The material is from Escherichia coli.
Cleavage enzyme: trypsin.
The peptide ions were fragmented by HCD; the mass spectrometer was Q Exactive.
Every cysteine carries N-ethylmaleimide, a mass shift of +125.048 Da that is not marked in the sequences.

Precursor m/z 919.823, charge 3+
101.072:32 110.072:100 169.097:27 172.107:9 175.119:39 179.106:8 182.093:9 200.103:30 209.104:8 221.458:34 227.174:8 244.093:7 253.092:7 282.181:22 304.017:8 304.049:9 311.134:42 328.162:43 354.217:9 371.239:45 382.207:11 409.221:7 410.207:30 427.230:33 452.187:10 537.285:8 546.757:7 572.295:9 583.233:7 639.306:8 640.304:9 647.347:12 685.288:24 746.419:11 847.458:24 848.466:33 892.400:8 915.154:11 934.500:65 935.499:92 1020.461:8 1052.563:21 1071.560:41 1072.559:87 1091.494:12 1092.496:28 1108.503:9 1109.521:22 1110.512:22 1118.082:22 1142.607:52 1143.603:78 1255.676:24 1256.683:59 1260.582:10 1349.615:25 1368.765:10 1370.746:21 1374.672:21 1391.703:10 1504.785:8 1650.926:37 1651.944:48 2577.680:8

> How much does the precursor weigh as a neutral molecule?
(m/z − 1.00728) × 3 = 2756.447 Da.

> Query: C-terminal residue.
That is arginine (R).

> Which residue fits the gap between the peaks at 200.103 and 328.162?
The residue matching the gap of 128.059 is glutamine (Q), residue mass 128.059.

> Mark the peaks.
y1 +R = 175.119, y3 +PV = 371.239, y5 +FE = 647.347, y6 +V = 746.419, y7 +T = 847.458, y8 +S = 934.500, y9 +H = 1071.560, y10 +A = 1142.607, y11 +I = 1255.676, y12 +I = 1368.765, b2 +QA = 200.103, b3 +Q = 328.162, b4 +V = 427.230, y3-NH3 = 354.217, b2-H2O = 182.093, b3-NH3 = 311.134, b4-H2O = 409.221, b4-NH3 = 410.207, b8-NH3 = 892.400, b9-NH3 = 1020.461, b10-NH3 = 1091.494, a1 = 101.072, a2 = 172.107, AP internal = 169.097, AH internal = 209.104, LI internal = 227.174, DQ internal = 244.093, HD internal = 253.092, PAL internal = 282.181, HDQA internal = 452.187, imm. H = 110.072

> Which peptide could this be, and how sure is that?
{"QAQVVMHDQAPALIIAHSTVFEPVR": "99%"}

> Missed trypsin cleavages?
No.

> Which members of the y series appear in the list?
y1, y3, y5, y6, y7, y8, y9, y10, y11 and y12.

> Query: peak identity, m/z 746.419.
Peak at m/z 746.419, assigned y6: the last 6 residues (VFEPVR), charge 1+.